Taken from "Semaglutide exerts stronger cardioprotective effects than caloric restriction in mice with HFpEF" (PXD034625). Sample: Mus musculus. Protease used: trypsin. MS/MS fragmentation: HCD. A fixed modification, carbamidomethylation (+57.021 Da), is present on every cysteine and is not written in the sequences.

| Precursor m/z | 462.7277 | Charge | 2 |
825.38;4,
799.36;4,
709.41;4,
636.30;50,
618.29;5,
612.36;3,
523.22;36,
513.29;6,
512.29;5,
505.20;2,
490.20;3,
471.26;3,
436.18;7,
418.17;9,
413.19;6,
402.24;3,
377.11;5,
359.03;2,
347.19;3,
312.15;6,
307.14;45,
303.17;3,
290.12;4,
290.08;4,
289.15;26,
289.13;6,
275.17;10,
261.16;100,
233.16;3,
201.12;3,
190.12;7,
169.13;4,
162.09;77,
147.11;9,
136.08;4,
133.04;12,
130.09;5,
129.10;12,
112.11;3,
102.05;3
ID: (+26)-VYLSECK
Reliability: probable, 85%
Alternative assignments: another sequence or form - unlikely, 15%
Mods: an acetaldehyde adduct on the N-terminus
Bonds covered: 6 of 6
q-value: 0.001
Matched peaks:
* 261.16 = a2
* 636.30 = y5
* 307.14 = y2
* 523.22 = y4
* 289.15 = b2
* 133.04 = imm(C(cam))
* 129.10 = y1-H2O
* 418.17 = y3-H2O
* 147.11 = y1
* 436.18 = y3
* 289.13 = y2-H2O
* 618.29 = y5-H2O
* 130.09 = y1-NH3
* 377.11 = internal SEC
* 799.36 = y6
* 136.08 = imm(Y)
* 290.08 = internal EC
* 290.12 = y2-NH3
* 402.24 = b3
* 490.20 = internal LSEC
* 201.12 = internal LS
* 102.05 = imm(E)
* 471.26 = b4-H2O
* 505.20 = y4-H2O